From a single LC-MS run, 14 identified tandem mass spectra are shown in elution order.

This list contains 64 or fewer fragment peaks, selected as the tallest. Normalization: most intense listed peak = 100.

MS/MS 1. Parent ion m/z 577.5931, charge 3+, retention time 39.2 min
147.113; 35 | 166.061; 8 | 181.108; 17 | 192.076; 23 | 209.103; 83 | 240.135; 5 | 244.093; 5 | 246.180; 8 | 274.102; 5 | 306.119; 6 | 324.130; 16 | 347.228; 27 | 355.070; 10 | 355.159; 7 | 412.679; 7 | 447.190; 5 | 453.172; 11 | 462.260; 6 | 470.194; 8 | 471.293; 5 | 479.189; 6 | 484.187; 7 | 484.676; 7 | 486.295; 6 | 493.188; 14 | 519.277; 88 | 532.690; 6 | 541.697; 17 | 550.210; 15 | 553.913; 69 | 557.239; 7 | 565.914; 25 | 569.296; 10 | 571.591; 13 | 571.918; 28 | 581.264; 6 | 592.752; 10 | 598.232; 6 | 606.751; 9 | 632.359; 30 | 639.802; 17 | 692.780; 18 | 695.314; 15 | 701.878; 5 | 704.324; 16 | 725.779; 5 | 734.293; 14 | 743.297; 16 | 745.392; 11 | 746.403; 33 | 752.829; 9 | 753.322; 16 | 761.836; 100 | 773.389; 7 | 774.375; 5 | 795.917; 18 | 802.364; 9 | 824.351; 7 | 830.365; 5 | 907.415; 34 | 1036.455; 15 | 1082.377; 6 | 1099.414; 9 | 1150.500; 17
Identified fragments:
* 147.11 = y1
* 246.18 = y2
* 347.23 = y3
* 462.26 = y4
* 519.28 = y5
* 632.36 = y6
* 746.40 = y7
* 907.42 = y8
* 1036.46 = y9
* 1150.50 = y10
* 639.80 = y11²⁺
* 704.32 = y12²⁺
* 761.84 = y13²⁺
* 830.37 = y14²⁺
* 553.91 = y14³⁺
* 209.10 = b2
* 324.13 = b3
* 453.17 = b4
* 581.26 = b5
* 695.31 = b6
* 824.35 = b7
* 412.68 = b7²⁺
* 493.19 = b8²⁺
* 1099.41 = b9
* 550.21 = b9²⁺
* 606.75 = b10²⁺
* 692.78 = b12²⁺
* 743.30 = b13²⁺
* 752.83 = y13-H2O²⁺
* 753.32 = y13-NH3²⁺
* 306.12 = b3-H2O
* 484.68 = b8-NH3²⁺
* 1082.38 = b9-NH3
* 541.70 = b9-NH3²⁺
* 598.23 = b10-NH3²⁺
* 734.29 = b13-H2O²⁺
* 181.11 = a2
* 571.59 = prec-H2O³⁺
* 571.92 = prec-NH3³⁺
* 244.09 = int NE
* 274.10 = int GDT
Peptide: AHDEKNEC[+58.0055]NIGDTVK, probability 90%

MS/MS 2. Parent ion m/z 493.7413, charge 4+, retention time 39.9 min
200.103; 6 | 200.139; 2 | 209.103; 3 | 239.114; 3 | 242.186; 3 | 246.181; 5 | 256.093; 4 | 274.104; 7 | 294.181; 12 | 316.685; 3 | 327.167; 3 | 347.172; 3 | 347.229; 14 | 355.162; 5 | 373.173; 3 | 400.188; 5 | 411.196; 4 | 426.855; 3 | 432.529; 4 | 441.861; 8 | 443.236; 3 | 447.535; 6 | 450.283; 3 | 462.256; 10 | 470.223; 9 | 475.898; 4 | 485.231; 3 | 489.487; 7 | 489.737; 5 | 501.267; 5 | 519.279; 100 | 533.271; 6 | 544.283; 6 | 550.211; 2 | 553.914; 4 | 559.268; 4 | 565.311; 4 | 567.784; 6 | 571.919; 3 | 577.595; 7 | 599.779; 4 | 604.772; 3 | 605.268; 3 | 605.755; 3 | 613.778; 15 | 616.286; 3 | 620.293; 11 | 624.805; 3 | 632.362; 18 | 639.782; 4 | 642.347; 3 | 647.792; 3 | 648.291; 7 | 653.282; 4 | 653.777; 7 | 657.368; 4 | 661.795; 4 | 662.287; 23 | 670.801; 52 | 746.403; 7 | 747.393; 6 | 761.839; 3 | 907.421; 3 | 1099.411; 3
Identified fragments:
* 246.18 = y2
* 347.23 = y3
* 462.26 = y4
* 519.28 = y5
* 632.36 = y6
* 316.69 = y6²⁺
* 746.40 = y7
* 907.42 = y8
* 761.84 = y13²⁺
* 553.91 = y14³⁺
* 577.60 = y15³⁺
* 620.29 = y16³⁺
* 242.19 = b2
* 450.28 = b4
* 565.31 = b5
* 533.27 = b9²⁺
* 613.78 = b10²⁺
* 670.80 = b11²⁺
* 447.54 = b11³⁺
* 485.23 = b12³⁺
* 501.27 = y5-H2O
* 604.77 = b10-H2O²⁺
* 605.27 = b10-NH3²⁺
* 661.80 = b11-H2O²⁺
* 662.29 = b11-NH3²⁺
* 489.49 = prec-NH3⁴⁺
* 200.14 = int KA
* 209.10 = int AH
* 256.09 = int GDT-H2O
* 274.10 = int GDT
* 355.16 = int DEK-H2O
* 373.17 = int DEK
* 489.74 = prec-NH3⁴⁺ 13C
Peptide: LKAHDEKNEC[+58.0055]NIGDTVK, probability 90%

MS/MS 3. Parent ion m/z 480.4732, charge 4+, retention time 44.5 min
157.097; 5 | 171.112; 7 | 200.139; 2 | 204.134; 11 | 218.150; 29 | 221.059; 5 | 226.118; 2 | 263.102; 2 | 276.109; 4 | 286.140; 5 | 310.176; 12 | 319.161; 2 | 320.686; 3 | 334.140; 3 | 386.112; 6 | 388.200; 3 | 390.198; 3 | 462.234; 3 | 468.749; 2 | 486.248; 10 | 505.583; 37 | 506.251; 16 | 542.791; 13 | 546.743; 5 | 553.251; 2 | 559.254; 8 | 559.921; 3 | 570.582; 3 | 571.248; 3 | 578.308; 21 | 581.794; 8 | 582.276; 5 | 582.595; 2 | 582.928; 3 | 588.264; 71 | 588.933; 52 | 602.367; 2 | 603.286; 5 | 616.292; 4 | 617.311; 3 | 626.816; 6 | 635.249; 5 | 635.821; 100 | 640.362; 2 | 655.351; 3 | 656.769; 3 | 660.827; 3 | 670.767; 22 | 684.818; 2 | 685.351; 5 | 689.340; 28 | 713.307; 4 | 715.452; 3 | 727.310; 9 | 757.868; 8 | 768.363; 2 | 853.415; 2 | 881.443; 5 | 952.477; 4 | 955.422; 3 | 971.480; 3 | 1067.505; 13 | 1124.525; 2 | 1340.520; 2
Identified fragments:
* 310.18 = y2
* 468.75 = y8²⁺
* 581.79 = y10²⁺
* 388.20 = y10³⁺
* 617.31 = y11²⁺
* 660.83 = y12²⁺
* 689.34 = y13²⁺
* 757.87 = y14²⁺
* 505.58 = y14³⁺
* 559.25 = y15³⁺
* 588.26 = y16³⁺
* 157.10 = b2
* 226.12 = b3-H2O
* 386.11 = int SC[+58.0055]H
* 462.23 = int NAIY
Peptide: GVSC[+58.0055]HGSAPERGDNAIYK, probability 90%
Likely also present: AVDAIARQPEADGK, 3+, precursor 480.92. Ions: b2 171.11, y2 204.13, b3 286.14, y3 319.16, y4 390.20, y6 616.29

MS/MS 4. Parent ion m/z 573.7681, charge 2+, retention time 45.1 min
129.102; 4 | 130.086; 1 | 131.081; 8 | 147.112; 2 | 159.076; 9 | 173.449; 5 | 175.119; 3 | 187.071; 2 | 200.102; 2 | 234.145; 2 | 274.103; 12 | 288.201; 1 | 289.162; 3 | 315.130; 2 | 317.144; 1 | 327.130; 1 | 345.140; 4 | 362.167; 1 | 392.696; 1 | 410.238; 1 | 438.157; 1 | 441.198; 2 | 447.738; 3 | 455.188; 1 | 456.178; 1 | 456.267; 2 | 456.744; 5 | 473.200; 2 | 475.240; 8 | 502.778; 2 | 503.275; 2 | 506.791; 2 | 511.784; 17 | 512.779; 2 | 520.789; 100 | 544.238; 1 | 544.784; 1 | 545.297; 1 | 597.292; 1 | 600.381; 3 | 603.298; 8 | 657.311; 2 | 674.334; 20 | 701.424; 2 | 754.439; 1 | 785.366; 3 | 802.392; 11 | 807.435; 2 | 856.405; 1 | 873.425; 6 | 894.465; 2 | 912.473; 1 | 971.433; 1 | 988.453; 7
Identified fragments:
* 175.12 = y1
* 289.16 = y2
* 475.24 = y3
* 603.30 = y4
* 674.33 = y5
* 802.39 = y6
* 873.43 = y7
* 988.45 = y8
* 159.08 = b2
* 274.10 = b3
* 345.14 = b4
* 473.20 = b5
* 544.24 = b6
* 657.31 = y5-NH3
* 785.37 = y6-NH3
* 856.41 = y7-NH3
* 971.43 = y8-NH3
* 327.13 = b4-H2O
* 455.19 = b5-H2O
* 456.18 = b5-NH3
* 131.08 = a2
* 317.14 = a4
* 315.13 = int DAQ
Peptide: SADAQAQWNR, probability 99%
Modifications: none | Elemental formula: C47H71N17O17 | Theoretical neutral mass: 1145.5214 Da | Error: +0.2 ppm

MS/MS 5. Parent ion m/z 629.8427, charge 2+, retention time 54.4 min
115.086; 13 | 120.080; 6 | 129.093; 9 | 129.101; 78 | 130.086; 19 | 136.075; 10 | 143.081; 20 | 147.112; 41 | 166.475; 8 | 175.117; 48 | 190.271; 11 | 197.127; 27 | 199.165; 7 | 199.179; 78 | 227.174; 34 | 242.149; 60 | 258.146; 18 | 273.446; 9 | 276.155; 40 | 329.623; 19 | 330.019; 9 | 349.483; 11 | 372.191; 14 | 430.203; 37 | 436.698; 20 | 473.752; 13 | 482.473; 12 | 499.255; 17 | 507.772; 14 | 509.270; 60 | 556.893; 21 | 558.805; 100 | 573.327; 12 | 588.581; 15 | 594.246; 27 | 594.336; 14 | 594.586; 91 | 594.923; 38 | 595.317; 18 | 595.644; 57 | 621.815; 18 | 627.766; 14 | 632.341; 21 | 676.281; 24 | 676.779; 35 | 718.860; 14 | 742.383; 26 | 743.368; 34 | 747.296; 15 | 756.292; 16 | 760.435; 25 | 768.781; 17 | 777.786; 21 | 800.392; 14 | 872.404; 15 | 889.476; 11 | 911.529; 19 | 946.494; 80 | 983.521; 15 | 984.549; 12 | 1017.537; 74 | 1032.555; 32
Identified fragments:
* 147.11 = y1
* 276.16 = y2
* 632.34 = y5
* 760.44 = y6
* 889.48 = y7
* 946.49 = y8
* 473.75 = y8²⁺
* 1017.54 = y9
* 509.27 = y9²⁺
* 558.81 = y10²⁺
* 143.08 = b2
* 242.15 = b3
* 499.26 = b6
* 983.52 = b10
* 129.10 = y1-H2O
* 130.09 = y1-NH3
* 258.15 = y2-H2O
* 115.09 = a2
Peptide: AAVAGEKWAVEK, probability 99%
Modifications: none | Elemental formula: C57H91N15O17 | Theoretical neutral mass: 1257.6717 Da | Error: -0.7 ppm

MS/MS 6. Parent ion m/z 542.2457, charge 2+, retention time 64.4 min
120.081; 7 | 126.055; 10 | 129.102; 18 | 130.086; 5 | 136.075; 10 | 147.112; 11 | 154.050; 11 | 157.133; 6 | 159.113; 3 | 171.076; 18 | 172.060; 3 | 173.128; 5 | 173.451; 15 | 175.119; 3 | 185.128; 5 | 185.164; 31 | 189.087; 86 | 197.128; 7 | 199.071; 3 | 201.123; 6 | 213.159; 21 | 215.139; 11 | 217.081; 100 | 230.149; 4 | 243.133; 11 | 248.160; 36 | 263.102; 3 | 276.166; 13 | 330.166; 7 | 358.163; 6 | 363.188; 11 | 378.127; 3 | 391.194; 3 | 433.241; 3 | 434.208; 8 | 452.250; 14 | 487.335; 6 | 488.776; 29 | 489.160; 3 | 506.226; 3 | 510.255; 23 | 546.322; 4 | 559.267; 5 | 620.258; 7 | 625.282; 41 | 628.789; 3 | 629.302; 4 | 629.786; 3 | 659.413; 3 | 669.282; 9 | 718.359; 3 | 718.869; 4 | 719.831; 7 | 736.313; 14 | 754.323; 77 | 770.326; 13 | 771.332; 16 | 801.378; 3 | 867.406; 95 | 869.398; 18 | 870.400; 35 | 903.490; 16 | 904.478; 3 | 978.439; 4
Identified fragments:
* 147.11 = y1
* 248.16 = y2
* 363.19 = y3
* 510.26 = y4
* 625.28 = y5
* 754.32 = y6
* 867.41 = y7
* 434.21 = y7²⁺
* 217.08 = b2
* 330.17 = b3
* 129.10 = y1-H2O
* 130.09 = y1-NH3
* 230.15 = y2-H2O
* 736.31 = y6-H2O
* 978.44 = y8-H2O
* 199.07 = b2-H2O
* 189.09 = a2
* 215.14 = int EI-CO
* 243.13 = int EI
* 263.10 = int DF
* 358.16 = int IED
* 378.13 = int DFD
* 120.08 = imm F
Peptide: SEIEDFDTK, probability 99%
Modifications: none | Elemental formula: C46H70N10O20 | Theoretical neutral mass: 1082.4768 Da | Error: +0.1 ppm
Likely also present: LVVTYDDTR, 2+, precursor 541.28. Ions: y1 175.12, b2 213.16, y2 276.17, y3 391.19, y5 669.28, y6 770.33, y7 869.40

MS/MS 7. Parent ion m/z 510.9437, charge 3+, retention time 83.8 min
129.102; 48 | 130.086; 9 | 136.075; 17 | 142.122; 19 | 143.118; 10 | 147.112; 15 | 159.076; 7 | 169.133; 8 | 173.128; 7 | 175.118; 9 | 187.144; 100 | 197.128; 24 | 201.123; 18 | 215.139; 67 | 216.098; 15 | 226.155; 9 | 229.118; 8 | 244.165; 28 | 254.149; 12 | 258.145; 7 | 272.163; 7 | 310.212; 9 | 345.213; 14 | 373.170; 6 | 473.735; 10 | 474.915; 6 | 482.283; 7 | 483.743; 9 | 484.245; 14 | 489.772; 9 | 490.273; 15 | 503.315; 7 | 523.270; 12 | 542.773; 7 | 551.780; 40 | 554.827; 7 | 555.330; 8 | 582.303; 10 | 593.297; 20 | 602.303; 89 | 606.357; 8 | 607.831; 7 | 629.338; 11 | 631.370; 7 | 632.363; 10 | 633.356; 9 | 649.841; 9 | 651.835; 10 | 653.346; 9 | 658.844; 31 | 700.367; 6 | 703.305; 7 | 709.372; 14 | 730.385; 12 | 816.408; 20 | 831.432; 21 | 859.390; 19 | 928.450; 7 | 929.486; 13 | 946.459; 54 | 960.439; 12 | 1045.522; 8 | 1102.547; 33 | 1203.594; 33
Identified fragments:
* 147.11 = y1
* 244.17 = y2
* 345.21 = y3
* 629.34 = y5
* 730.39 = y6
* 831.43 = y7
* 946.46 = y8
* 473.74 = y8²⁺
* 1045.52 = y9
* 523.27 = y9²⁺
* 1102.55 = y10
* 551.78 = y10²⁺
* 1203.59 = y11
* 602.30 = y11²⁺
* 658.84 = y12²⁺
* 709.37 = y13²⁺
* 215.14 = b2
* 129.10 = y1-H2O
* 130.09 = y1-NH3
* 226.16 = y2-H2O
* 928.45 = y8-H2O
* 542.77 = y10-H2O²⁺
* 593.30 = y11-H2O²⁺
* 649.84 = y12-H2O²⁺
* 700.37 = y13-H2O²⁺
* 197.13 = b2-H2O
* 310.21 = b3-H2O
* 187.14 = a2
* 159.08 = int TG
* 258.15 = int TGV
* 373.17 = int TGVD
Peptide: ITITGVDTTHFTPK, probability 99%
Modifications: none | Elemental formula: C69H111N17O22 | Theoretical neutral mass: 1529.8090 Da | Error: +0.2 ppm

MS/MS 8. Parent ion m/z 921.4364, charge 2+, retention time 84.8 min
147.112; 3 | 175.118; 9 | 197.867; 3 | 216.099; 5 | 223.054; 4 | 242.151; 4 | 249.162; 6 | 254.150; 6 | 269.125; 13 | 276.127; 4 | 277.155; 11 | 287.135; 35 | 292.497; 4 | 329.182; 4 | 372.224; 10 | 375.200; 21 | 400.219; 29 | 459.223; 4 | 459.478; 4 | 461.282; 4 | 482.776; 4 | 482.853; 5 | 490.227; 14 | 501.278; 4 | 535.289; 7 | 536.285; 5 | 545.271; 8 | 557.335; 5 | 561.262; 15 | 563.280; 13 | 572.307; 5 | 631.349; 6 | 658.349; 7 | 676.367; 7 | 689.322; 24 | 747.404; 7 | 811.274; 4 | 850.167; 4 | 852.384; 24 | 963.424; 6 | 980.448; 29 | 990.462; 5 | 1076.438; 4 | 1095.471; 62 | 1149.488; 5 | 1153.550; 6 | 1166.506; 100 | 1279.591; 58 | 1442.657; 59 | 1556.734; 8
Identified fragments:
* 175.12 = y1
* 375.20 = y3
* 490.23 = y4
* 561.26 = y5
* 689.32 = y6
* 852.38 = y7
* 980.45 = y8
* 1095.47 = y9
* 1166.51 = y10
* 1279.59 = y11
* 1442.66 = y12
* 287.14 = b3
* 400.22 = b4
* 563.28 = b5
* 676.37 = b6
* 747.40 = b7
* 1153.55 = b10
* 963.42 = y8-NH3
* 1149.49 = y10-NH3
* 269.13 = b3-H2O
* 545.27 = b5-H2O
* 372.22 = a4
* 535.29 = a5
* 216.10 = int SQ
* 242.15 = int QI
* 249.16 = int IY-CO
* 277.16 = int IY
* 329.18 = int SQI
Peptide: ASQIYLADQYQADAER, probability 99%
Modifications: none | Elemental formula: C79H120N22O29 | Theoretical neutral mass: 1840.8592 Da | Error: -0.5 ppm

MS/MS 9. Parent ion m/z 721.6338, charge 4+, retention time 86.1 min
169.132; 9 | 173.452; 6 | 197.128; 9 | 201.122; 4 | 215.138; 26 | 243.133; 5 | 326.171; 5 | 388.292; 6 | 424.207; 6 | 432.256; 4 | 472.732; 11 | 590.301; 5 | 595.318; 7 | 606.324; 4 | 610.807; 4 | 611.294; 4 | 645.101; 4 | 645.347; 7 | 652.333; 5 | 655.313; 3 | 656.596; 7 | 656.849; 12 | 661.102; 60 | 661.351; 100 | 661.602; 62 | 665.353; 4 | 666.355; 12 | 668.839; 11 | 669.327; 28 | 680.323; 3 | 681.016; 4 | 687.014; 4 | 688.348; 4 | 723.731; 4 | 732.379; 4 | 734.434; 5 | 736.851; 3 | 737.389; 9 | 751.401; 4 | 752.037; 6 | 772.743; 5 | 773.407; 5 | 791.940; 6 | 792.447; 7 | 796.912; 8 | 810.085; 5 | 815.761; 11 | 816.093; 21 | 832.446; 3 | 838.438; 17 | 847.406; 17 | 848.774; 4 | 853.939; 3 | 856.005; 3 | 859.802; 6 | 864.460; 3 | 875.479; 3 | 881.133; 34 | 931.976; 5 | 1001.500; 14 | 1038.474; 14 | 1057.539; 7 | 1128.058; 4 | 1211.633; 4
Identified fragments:
* 388.29 = y3
* 734.43 = y13²⁺
* 791.94 = y14²⁺
* 856.01 = y15²⁺
* 723.73 = y19³⁺
* 772.74 = y20³⁺
* 815.76 = y21³⁺
* 848.77 = y22³⁺
* 881.13 = y23³⁺
* 661.10 = y23⁴⁺
* 243.13 = b2
* 215.14 = a2
* 661.35 = y23⁴⁺ 13C
* 661.60 = y23⁴⁺ 13C2
* 792.45 = y14²⁺ 13C
* 816.09 = y21³⁺ 13C
Peptide: ELPVEM[Oxidation]SIEEKDGQIIVSRPNDLKK, probability 90%
Modifications: oxidation on M6 | Elemental formula: C124H211N33O43S | Theoretical neutral mass: 2882.5059 Da | Error: +0.1 ppm

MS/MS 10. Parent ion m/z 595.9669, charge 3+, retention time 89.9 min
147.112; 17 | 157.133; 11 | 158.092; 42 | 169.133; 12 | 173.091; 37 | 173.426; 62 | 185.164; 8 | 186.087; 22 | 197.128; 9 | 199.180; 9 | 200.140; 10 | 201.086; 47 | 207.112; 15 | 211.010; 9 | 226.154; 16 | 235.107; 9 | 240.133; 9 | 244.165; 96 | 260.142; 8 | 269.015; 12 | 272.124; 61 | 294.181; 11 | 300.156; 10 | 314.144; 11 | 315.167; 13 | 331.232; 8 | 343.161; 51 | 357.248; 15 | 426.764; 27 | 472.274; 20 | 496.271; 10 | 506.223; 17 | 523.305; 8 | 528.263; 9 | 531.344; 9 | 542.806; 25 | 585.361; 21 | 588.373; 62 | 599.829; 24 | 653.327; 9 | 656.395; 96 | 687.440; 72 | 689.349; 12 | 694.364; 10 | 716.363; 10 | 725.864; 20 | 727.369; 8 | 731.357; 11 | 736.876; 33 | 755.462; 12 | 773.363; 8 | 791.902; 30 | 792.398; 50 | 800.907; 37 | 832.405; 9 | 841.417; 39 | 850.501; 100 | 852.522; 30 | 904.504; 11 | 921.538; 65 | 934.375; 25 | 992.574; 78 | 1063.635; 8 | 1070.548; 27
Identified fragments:
* 147.11 = y1
* 244.17 = y2
* 357.25 = y3
* 472.27 = y4
* 585.36 = y5
* 656.40 = y6
* 755.46 = y7
* 852.52 = y8
* 426.76 = y8²⁺
* 1070.55 = y10
* 599.83 = y11²⁺
* 736.88 = y13²⁺
* 800.91 = y14²⁺
* 186.09 = b2
* 314.14 = b3
* 773.36 = b7
* 934.38 = b8
* 226.15 = y2-H2O
* 791.90 = y14-H2O²⁺
* 792.40 = y14-NH3²⁺
* 158.09 = a2
* 300.16 = int AID
Peptide: NAQC[+58.0055]IKGC[+58.0055]PVAIDIPK, probability 90%

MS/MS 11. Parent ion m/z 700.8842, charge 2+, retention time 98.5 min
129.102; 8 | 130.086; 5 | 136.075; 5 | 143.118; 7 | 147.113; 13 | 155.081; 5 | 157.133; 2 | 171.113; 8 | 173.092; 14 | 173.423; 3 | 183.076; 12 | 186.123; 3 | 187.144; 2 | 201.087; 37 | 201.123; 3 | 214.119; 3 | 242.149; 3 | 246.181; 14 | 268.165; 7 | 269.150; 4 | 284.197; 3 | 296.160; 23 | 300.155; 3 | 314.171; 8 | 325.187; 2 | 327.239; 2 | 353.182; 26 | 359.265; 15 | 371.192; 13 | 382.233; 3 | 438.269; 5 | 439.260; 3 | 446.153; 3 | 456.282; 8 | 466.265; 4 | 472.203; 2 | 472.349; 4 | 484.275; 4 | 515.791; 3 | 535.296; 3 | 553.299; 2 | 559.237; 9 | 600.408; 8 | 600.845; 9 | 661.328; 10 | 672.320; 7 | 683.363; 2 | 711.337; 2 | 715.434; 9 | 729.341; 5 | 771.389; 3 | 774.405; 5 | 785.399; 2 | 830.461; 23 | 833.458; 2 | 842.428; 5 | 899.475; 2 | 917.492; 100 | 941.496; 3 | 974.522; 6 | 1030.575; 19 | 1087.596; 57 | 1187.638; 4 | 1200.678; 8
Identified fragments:
* 147.11 = y1
* 246.18 = y2
* 359.27 = y3
* 472.35 = y4
* 600.41 = y5
* 715.43 = y6
* 830.46 = y7
* 917.49 = y8
* 1030.58 = y9
* 515.79 = y9²⁺
* 1087.60 = y10
* 1200.68 = y11
* 600.85 = y11²⁺
* 201.09 = b2
* 314.17 = b3
* 371.19 = b4
* 484.28 = b5
* 129.10 = y1-H2O
* 130.09 = y1-NH3
* 899.48 = y8-H2O
* 535.30 = y10-H2O²⁺
* 183.08 = b2-H2O
* 296.16 = b3-H2O
* 353.18 = b4-H2O
* 466.27 = b5-H2O
* 553.30 = b6-H2O
* 173.09 = a2
* 456.28 = a5
* 143.12 = int LG-CO
* 171.11 = int LG
* 201.12 = int LS
* 242.15 = int QI
* 284.20 = int LGL
* 446.15 = int SDDQ
* 472.20 = int DDQI
Peptide: EALGLSDDQIIVK, probability 99%
Modifications: none | Elemental formula: C61H105N15O22 | Theoretical neutral mass: 1399.7559 Da | Error: -1.4 ppm

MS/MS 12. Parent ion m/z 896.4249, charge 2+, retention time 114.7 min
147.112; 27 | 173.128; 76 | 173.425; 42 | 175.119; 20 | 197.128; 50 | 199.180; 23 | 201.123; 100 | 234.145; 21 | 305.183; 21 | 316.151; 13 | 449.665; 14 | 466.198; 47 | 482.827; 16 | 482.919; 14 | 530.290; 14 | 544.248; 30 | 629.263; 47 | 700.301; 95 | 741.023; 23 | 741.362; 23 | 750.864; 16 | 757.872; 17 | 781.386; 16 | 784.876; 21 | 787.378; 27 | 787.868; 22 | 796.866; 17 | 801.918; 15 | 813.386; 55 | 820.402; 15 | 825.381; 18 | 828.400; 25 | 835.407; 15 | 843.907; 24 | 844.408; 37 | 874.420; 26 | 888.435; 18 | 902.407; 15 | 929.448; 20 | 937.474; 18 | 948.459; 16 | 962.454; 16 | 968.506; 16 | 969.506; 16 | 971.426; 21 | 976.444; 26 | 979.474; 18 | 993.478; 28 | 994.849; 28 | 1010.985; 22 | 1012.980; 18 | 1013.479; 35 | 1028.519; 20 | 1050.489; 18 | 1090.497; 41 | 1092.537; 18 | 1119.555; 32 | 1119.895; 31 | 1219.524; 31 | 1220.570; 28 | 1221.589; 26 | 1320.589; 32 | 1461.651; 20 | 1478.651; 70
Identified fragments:
* 147.11 = y1
* 234.15 = y2
* 305.18 = y3
* 466.20 = y4
* 629.26 = y5
* 700.30 = y6
* 813.39 = y7
* 976.44 = y8
* 1090.50 = y9
* 1219.52 = y10
* 1320.59 = y11
* 1478.65 = y13
* 201.12 = b2
* 979.47 = b9
* 787.38 = y14-H2O²⁺
* 787.87 = y14-NH3²⁺
* 843.91 = y15-H2O²⁺
* 844.41 = y15-NH3²⁺
* 962.45 = b9-NH3
* 173.13 = a2
Peptide: SLIGTTENYIAYC[+58.0055]ASK, probability 90%

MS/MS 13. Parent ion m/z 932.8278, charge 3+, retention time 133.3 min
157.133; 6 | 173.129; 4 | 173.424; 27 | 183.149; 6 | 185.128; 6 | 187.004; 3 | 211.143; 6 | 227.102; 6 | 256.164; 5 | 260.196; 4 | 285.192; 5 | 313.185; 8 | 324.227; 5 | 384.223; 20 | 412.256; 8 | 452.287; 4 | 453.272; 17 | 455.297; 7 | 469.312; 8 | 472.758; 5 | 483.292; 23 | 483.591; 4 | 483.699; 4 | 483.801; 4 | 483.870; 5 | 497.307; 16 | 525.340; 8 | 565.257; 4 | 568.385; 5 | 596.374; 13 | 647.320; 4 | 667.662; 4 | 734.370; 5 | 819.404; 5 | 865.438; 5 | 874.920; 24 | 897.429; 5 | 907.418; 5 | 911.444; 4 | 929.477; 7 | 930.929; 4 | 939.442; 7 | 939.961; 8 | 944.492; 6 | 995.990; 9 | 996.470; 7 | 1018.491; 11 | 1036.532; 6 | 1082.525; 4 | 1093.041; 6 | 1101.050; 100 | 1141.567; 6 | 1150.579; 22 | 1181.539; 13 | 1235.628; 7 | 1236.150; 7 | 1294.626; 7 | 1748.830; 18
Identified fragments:
* 1018.49 = y9
* 1181.54 = y10
* 1294.63 = y11
* 1748.83 = y15
* 874.92 = y15²⁺
* 939.44 = y16²⁺
* 995.99 = y17²⁺
* 1101.05 = y19²⁺
* 1150.58 = y20²⁺
* 1235.63 = y22²⁺
* 185.13 = b2
* 256.16 = b3
* 384.22 = b5
* 497.31 = b6
* 596.37 = b7
* 930.93 = y16-NH3²⁺
* 1141.57 = y20-H2O²⁺
* 157.13 = a2
* 469.31 = a6
* 183.15 = int PI-CO
* 211.14 = int PI
* 227.10 = int EP
* 313.19 = int AAGL
* 324.23 = int PIL
* 453.27 = int PILE
Peptide: IAAAGLVPILEPEIDIYSPDKAESER, probability 90%
Modifications: none | Elemental formula: C125H202N30O42 | Theoretical neutral mass: 2795.4593 Da | Error: +0.8 ppm

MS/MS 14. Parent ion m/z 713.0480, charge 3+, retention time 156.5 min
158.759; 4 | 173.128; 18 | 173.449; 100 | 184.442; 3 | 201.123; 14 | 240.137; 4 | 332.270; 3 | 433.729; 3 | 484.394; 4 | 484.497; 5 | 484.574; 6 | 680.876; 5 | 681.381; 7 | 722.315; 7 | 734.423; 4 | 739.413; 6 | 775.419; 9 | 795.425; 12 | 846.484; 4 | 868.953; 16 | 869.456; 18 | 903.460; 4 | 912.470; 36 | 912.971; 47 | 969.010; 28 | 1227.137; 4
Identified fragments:
* 680.88 = y11²⁺
* 795.43 = y13²⁺
* 868.95 = y14²⁺
* 912.47 = y15²⁺
* 969.01 = y16²⁺
* 201.12 = b2
* 903.46 = y15-H2O²⁺
* 173.13 = a2
* 681.38 = y11²⁺ 13C
* 869.46 = y14²⁺ 13C
* 912.97 = y15²⁺ 13C
Peptide: SLLSFNDIEELFRPITSR, probability 90%
Modifications: none | Elemental formula: C96H153N25O30 | Theoretical neutral mass: 2136.1215 Da | Error: +0.3 ppm

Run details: Sample conditions: material: cell lysate; treatment: vehicle (DMSO); time: 4 h. Proteins were subjected to digestion with trypsin. Mass spectrometer used: Orbitrap Fusion.